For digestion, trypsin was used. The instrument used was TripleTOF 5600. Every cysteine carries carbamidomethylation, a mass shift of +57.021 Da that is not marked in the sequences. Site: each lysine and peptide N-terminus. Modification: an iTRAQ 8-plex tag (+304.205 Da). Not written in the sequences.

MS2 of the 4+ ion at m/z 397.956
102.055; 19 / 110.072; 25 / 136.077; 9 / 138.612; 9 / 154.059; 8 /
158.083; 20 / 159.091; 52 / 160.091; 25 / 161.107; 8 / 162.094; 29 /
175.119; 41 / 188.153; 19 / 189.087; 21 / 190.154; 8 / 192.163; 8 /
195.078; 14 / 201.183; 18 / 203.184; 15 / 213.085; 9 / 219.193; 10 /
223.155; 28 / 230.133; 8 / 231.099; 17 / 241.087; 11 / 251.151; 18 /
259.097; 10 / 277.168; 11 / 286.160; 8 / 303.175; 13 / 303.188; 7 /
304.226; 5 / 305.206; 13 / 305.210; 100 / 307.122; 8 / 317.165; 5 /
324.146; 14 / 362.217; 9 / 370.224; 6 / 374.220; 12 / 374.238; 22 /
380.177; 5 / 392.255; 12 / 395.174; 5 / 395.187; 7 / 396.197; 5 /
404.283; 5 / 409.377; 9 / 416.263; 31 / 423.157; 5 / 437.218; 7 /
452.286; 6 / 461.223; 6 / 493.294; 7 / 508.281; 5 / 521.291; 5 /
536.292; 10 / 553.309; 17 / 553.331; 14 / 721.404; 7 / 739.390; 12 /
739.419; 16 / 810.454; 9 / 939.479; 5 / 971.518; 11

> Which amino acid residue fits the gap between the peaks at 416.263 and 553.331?
They sit 137.068 apart, and that matches histidine (H) (residue mass 137.059).

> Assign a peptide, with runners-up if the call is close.
SEEEAWHIQR (prob. 0.99)

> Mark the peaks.
102.055 → imm. E
110.072 → imm. H
159.091 → imm. W
175.119 → y1
277.168 → y4++
303.175 → y2
395.187 → int. AWH
416.263 → y3
493.294 → a2
521.291 → b2
536.292 → y4-NH3
553.331 → y4
739.390 → y5
939.479 → y7